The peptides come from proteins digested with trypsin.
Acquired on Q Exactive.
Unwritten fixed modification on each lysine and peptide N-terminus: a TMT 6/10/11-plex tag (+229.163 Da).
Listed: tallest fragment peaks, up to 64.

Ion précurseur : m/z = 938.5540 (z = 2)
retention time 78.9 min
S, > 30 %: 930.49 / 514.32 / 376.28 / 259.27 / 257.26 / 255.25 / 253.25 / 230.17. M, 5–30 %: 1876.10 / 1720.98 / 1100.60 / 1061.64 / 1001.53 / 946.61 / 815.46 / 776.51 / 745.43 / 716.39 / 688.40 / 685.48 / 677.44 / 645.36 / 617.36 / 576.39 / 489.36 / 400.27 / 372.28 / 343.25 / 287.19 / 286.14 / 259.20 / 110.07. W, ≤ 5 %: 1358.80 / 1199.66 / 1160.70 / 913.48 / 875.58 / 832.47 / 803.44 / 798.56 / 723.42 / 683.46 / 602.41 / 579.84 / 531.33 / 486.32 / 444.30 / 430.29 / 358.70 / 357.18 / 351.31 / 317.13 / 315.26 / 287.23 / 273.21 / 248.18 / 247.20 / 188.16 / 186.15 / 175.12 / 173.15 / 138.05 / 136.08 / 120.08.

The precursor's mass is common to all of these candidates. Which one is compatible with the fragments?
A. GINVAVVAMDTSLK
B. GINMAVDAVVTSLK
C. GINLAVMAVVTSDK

B: GINMAVDAVVTSLK. Number of matched b and y ions: 8 for A, 19 for B and 4 for C.

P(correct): 99%
Peak annotations: 230.17 tag ion | 259.20 a(1)+ | 286.14 internal AVD | 287.19 b(1)+ | 317.13 internal NMA | 357.18 internal AVDA | 372.28 a(2)+ | 376.28 y(1)+ | 400.27 b(2)+ | 486.32 a(3)+ | 489.36 y(2)+ | 514.32 b(3)+ | 576.39 y(3)+ | 617.36 a(4)+ | 645.36 b(4)+ | 677.44 y(4)+ | 688.40 a(5)+ | 716.39 b(5)+ | 776.51 y(5)+ | 815.46 b(6)+ | 875.58 y(6)+ | 930.49 b(7)+ | 946.61 y(7)+ | 1001.53 b(8)+ | 1061.64 y(8)+ | 1100.60 b(9)+ | 1160.70 y(9)+ | 1199.66 b(10)+ | 1876.10 p+